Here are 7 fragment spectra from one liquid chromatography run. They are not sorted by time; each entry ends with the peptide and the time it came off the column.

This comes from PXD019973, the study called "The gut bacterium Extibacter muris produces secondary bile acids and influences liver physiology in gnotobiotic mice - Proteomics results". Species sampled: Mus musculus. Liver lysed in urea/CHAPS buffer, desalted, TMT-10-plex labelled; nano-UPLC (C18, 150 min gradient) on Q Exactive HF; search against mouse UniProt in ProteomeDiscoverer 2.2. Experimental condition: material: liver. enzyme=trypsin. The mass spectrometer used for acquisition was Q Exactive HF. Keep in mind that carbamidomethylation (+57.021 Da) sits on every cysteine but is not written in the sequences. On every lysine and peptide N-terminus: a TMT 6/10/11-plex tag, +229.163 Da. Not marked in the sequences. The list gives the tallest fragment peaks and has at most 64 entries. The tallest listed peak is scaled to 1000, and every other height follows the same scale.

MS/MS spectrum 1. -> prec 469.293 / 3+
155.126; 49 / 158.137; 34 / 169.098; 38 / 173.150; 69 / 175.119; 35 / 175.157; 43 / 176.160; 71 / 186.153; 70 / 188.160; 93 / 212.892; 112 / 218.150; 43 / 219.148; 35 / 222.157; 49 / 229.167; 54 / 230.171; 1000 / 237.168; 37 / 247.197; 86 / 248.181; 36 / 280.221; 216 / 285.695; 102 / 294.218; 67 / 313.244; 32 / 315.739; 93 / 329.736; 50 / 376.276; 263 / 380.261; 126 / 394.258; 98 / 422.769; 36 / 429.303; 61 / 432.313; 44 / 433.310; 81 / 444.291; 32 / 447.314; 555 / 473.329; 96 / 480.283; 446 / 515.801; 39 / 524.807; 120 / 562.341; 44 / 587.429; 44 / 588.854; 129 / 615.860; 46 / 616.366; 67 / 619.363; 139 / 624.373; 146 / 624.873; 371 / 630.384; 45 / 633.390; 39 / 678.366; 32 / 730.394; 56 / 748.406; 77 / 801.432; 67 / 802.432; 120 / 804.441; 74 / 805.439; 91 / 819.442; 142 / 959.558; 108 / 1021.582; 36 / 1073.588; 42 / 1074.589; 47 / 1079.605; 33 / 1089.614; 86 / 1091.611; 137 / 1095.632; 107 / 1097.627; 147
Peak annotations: 376.276: y1, 447.314: y2, 562.341: y3, 619.363: y4, 748.406: y5, 819.442: y6, 587.429: b1, 294.218: b1 2+, 329.736: b2 2+, 394.258: b3 2+, 422.769: b4 2+, 959.558: b5, 480.283: b5 2+, 515.801: b6 2+, 429.303: y2-H2O, 730.394: y5-H2O, 801.432: y6-H2O, 230.171: cleaved tag
First choice: KAEGDAK
Estimated probability: 99%
RT (min): 25.8

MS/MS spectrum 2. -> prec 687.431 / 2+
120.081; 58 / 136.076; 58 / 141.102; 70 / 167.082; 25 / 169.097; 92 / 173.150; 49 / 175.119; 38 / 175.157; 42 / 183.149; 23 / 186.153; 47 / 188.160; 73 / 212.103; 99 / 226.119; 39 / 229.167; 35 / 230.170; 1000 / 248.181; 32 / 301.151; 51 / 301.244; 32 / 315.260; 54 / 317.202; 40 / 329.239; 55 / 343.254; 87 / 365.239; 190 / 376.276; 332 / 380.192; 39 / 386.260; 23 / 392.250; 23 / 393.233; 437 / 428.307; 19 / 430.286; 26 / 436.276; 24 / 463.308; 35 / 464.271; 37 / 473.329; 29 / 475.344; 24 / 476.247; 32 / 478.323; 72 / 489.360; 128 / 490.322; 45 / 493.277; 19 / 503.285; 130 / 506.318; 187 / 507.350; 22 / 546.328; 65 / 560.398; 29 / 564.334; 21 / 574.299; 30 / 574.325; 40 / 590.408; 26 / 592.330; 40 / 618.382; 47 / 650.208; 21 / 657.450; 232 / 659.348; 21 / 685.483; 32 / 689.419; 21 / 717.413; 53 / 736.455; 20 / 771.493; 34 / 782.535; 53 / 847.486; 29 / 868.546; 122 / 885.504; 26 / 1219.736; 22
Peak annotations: 376.276: y1, 489.360: y2, 560.398: y3, 657.450: y4, 771.493: y5, 868.546: y6, 393.233: b1, 506.318: b2, 717.413: b4, 885.504: b6, 365.239: a1, 478.323: a2, 689.419: a4, 380.192: internal PNPA, 493.277: internal PNPAL, 136.076: immonium Y, 230.170: cleaved tag
First choice: YLPNPALK
Estimated probability: 99%
RT (min): 67.2

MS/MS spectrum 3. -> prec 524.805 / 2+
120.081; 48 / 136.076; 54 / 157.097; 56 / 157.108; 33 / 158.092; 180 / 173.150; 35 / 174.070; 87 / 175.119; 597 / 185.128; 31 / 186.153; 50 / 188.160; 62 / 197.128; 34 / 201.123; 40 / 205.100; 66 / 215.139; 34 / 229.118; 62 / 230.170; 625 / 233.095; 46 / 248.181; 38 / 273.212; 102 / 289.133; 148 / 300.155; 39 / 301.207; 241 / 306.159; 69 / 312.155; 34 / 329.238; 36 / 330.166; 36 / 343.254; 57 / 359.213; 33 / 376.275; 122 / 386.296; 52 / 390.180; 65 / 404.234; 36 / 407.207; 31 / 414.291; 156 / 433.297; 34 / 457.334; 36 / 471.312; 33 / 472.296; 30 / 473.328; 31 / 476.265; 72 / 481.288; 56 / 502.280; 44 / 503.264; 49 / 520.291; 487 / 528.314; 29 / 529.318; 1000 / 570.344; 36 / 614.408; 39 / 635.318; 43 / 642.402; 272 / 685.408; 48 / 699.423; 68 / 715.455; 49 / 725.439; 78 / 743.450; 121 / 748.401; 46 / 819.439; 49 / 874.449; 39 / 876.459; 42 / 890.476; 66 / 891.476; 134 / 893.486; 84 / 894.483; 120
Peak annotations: 175.119: y1, 306.159: y2, 407.207: y3, 520.291: y4, 635.318: y5, 748.401: y6, 301.207: b1, 414.291: b2, 529.318: b3, 642.402: b4, 743.450: b5, 157.108: y1-H2O, 158.092: y1-NH3, 289.133: y2-NH3, 390.180: y3-NH3, 502.280: y4-H2O, 503.264: y4-NH3, 725.439: b5-H2O, 273.212: a1, 386.296: a2, 614.408: a4, 715.455: a5, 197.128: internal LT-H2O, 201.123: internal LD-CO, 205.100: internal TM-CO, 215.139: internal LT, 229.118: internal LD, 233.095: internal TM, 312.155: internal DLT-H2O, 330.166: internal DLT, 230.170: cleaved tag
First choice: ALDLTMR
Estimated probability: 99%
RT (min): 61.9

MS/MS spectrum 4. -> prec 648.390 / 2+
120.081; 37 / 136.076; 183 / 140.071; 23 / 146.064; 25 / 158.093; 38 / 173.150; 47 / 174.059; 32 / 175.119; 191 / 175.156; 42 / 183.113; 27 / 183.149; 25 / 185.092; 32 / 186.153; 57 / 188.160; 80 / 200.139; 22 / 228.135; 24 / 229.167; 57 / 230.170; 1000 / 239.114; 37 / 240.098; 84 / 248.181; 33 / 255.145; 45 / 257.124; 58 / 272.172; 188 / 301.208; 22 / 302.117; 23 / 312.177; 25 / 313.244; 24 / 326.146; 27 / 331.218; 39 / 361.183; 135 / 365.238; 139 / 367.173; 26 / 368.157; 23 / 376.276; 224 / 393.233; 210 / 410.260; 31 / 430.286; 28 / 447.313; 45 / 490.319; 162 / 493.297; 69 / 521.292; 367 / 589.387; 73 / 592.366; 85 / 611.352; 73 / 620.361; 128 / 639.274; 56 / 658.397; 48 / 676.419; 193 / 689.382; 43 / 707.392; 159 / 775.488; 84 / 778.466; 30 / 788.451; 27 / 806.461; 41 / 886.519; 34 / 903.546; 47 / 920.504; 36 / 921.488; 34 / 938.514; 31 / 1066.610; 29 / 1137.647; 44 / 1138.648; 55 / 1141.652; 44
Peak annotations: 376.276: y1, 490.319: y2, 589.387: y3, 676.419: y4, 775.488: y5, 903.546: y6, 393.233: b1, 521.292: b2, 620.361: b3, 707.392: b4, 806.461: b5, 920.504: b6, 886.519: y6-NH3, 689.382: b4-H2O, 788.451: b5-H2O, 365.238: a1, 493.297: a2, 592.366: a3, 778.466: a5, 200.139: internal QV-CO, 228.135: internal QV, 136.076: immonium Y, 230.170: cleaved tag
First choice: YQVSVNK
Estimated probability: 99%
RT (min): 49.5

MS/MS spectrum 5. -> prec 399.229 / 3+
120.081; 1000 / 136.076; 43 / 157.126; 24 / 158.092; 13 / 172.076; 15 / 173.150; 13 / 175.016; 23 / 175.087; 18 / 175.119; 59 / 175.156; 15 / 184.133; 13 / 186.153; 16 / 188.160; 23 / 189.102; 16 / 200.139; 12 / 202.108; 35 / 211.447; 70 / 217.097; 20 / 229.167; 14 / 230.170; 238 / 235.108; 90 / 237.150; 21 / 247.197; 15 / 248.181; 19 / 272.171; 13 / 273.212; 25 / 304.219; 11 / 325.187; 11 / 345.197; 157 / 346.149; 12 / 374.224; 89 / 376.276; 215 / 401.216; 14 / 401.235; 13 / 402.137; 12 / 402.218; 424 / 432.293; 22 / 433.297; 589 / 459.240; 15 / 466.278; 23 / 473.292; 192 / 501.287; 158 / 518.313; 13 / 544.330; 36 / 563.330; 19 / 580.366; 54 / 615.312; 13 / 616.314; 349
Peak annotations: 376.276: y1, 433.297: y2, 580.366: y3, 345.197: b1, 402.218: b2, 501.287: b3, 616.314: b4, 374.224: a2, 473.292: a3, 120.081: immonium F, 230.170: cleaved tag
First choice: DGVDFGK
Estimated probability: 99%
RT (min): 54.9

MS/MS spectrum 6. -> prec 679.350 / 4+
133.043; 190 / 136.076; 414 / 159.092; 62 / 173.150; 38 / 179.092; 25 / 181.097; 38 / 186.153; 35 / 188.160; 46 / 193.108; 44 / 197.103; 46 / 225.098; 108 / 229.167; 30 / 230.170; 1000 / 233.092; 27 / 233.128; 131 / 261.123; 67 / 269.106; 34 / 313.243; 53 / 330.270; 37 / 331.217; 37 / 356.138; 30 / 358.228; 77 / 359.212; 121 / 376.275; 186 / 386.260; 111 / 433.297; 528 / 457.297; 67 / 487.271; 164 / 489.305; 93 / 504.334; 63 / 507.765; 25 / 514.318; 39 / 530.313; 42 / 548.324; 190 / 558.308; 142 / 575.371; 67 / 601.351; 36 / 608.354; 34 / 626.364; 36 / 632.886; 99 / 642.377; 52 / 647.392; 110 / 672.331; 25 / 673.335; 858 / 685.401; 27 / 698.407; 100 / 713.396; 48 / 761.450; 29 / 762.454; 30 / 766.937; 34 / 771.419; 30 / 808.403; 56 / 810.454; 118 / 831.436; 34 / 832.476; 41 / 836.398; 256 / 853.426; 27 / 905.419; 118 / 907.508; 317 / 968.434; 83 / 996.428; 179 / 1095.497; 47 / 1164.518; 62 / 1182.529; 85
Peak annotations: 376.275: y1, 433.297: y2, 548.324: y3, 647.392: y4, 810.454: y5, 907.508: y6, 632.886: y7 2+, 698.407: y8 2+, 766.937: y9 2+, 359.212: b1, 487.271: b2, 558.308: b3, 673.335: b4, 836.398: b5, 996.428: b6, 1095.497: b7, 1182.529: b8, 1164.518: b8-H2O, 331.217: a1, 530.313: a3, 808.403: a5, 968.434: a6, 197.103: internal SH-CO, 225.098: internal SH, 233.128: internal PY-CO, 261.123: internal PY, 269.106: internal HM, 356.138: internal SHM, 489.305: internal MK, 626.364: internal HMK, 713.396: internal SHMK, 133.043: immonium C(cam), 136.076: immonium Y, 230.170: cleaved tag
First choice: EQADYCVSHMKPYVDGK
Estimated probability: 99%
RT (min): 58.8

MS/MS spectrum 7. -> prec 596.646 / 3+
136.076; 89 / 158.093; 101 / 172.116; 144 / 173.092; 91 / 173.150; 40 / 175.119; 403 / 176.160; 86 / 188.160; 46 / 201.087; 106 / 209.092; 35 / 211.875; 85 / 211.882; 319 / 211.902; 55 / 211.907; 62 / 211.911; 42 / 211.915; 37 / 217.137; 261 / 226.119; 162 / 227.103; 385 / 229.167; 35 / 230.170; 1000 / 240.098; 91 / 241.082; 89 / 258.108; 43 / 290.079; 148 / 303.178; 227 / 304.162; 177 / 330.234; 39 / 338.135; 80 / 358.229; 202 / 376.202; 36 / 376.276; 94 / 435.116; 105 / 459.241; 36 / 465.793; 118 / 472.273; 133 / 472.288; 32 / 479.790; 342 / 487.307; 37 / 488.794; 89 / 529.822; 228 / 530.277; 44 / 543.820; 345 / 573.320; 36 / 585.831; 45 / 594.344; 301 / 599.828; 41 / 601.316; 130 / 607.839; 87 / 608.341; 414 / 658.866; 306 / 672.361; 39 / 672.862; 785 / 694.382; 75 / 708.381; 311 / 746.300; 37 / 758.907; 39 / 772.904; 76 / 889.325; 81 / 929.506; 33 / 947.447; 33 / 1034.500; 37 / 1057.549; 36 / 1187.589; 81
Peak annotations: 358.229: b1, 472.273: b2, 601.316: b3, 479.790: b4 2+, 543.820: b5 2+, 608.341: b6 2+, 672.862: b7 2+, 708.381: b8 2+, 772.904: b9 2+, 226.119: y2-H2O, 227.103: y2-NH3, 599.828: b6-NH3 2+, 330.234: a1, 573.320: a3, 230.170: cleaved tag
First choice: QNEKQEEAEQP
Estimated probability: 99%
RT (min): 32.2